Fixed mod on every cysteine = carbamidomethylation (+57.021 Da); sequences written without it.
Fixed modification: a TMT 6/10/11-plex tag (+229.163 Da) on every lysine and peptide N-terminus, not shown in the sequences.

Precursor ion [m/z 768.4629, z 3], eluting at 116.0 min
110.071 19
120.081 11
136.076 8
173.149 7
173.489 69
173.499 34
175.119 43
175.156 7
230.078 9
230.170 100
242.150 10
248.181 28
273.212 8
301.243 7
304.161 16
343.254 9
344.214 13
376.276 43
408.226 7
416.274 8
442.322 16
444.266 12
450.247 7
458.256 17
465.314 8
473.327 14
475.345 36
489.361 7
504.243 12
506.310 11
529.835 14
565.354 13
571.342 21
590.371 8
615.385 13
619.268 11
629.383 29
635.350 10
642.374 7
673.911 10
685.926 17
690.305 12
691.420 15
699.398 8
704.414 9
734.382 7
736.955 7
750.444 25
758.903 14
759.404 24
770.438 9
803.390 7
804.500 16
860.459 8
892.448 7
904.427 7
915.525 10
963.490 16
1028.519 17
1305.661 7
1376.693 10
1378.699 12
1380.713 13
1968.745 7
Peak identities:
376.28,y1
475.35,y2
590.37,y3
691.42,y4
804.50,y5
465.31,b4++
529.84,b5++
565.35,b6++
629.38,b7++
685.93,b8++
750.44,b9++
230.17,tag ion
What it could be:
* TKLQEAQLELTDVK: 99%
Molecular formula: C94[13C]12H182N21[15N]3O31
Monoisotopic mass: 2302.3716 Da
Bonds covered: 10 of 13
Neutral mass: 2302.367 Da
Order not fixed by the main ion series: T1-Q4
Looks chimeric with: NNLAGAEELFAR, 2+, precursor 767.41. Ions: y1 175.12, b2 458.26, y4 506.31, b3 571.34, y5 635.35, b4 642.37, b5 699.40, b6 770.44, y8 892.45, y9 963.49, b8 1028.52

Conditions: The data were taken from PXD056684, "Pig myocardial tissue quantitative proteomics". In terms of species, the sample is from Sus scrofa domesticus. Conditions of this sample: strain: Large White; material: myocardial tissue. The sample was digested using trypsin. Instrument: Orbitrap Fusion, HCD.